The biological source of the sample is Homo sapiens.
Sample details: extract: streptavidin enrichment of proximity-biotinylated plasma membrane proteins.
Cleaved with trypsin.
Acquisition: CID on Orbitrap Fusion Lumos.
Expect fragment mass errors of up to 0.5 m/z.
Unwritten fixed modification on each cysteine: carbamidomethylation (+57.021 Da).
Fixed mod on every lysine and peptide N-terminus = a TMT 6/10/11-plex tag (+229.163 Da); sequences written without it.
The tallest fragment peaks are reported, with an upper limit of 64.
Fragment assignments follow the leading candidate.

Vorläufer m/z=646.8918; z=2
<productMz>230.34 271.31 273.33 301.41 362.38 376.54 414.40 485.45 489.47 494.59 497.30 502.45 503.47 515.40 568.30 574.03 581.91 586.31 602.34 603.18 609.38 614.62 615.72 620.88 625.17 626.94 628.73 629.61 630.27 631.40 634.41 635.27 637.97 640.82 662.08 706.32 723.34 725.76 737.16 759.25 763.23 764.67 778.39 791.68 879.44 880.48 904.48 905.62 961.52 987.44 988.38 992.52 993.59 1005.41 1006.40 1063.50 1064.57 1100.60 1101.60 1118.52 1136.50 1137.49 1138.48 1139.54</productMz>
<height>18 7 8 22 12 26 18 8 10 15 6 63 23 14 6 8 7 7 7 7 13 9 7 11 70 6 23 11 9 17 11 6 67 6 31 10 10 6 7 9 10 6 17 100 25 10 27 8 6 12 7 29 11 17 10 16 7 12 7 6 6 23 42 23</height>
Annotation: [(502.45, "y4"), (631.40, "y5"), (778.39, "y6"), (879.44, "y7"), (992.52, "y8"), (301.41, "b1"), (414.40, "b2"), (515.40, "b3"), (791.68, "b5"), (904.48, "b6"), (1005.41, "b7"), (1118.52, "b8"), (271.31, "y2-NH3"), (497.30, "b3-H2O"), (987.44, "b7-H2O"), (1100.60, "b8-H2O"), (273.33, "a1"), (637.97, "parent-H2O^2+"), (503.47, "y4 isotope"), (880.48, "y7 isotope"), (905.62, "b6 isotope"), (988.38, "b7-H2O isotope"), (993.59, "y8 isotope"), (1006.40, "b7 isotope"), (1101.60, "b8-H2O isotope")]
Interpretation: ALTFELTLR [high, 99%]
Mods: only the fixed ones | Monoisotopic mass: 1291.7703 Da | Error: -1.0 ppm | Bonds covered: 8 of 8 | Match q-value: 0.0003 | Protein match: Macrophage colony-stimulating factor 1 receptor (CSF1R, P07333) | Protein positions: 391-399 | Taxon: Homo sapiens | Measured neutral mass: 1291.769 Da